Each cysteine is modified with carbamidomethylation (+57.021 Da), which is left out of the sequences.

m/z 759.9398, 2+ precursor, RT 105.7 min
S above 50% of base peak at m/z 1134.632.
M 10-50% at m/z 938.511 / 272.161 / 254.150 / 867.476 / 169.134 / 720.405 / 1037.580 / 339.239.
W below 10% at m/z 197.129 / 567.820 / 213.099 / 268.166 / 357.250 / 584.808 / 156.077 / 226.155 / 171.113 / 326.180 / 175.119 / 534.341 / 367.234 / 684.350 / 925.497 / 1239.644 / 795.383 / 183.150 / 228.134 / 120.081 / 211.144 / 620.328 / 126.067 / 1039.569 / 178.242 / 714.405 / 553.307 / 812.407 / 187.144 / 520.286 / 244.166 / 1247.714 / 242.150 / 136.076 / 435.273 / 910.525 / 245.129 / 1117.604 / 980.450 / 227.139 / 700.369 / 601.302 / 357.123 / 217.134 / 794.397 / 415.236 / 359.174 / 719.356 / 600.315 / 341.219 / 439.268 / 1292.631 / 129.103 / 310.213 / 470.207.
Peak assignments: imm(F) (120.081), int(PV-CO) (169.134), b2 (171.113), y1 (175.119), int(LP-CO) (183.150), int(PV) (197.129), int(LP) (211.144), a3 (244.166), b3-H2O (254.150), int(PVA) (268.166), b3 (272.161), int(LPV) (310.213), b4-H2O (367.234), int(PVAF) (415.236), y3 (435.273), y4 (534.341), y10^2 (567.820), int(PVAFGE) (601.302), y6 (720.405), y7 (867.476), y8 (938.511), y9 (1037.580), y10-NH3 (1117.604), y10 (1134.632), y11 (1247.714)
Putative peptide: LGTLPVAFGEVFLR (99%)
Modified residues: none; Monoisotopic mass: 1517.8606 Da; Error: +2.9 ppm; Intensity explained: 71%; Bonds covered: 10 of 13; Specificity: one end was not made by the enzyme

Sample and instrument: The sample was sourced from Moorella thermoacetica ATCC 39073. Peptides were generated by digestion with trypsin. The fragmentation method was HCD, and the measurements were made on Orbitrap Fusion Lumos.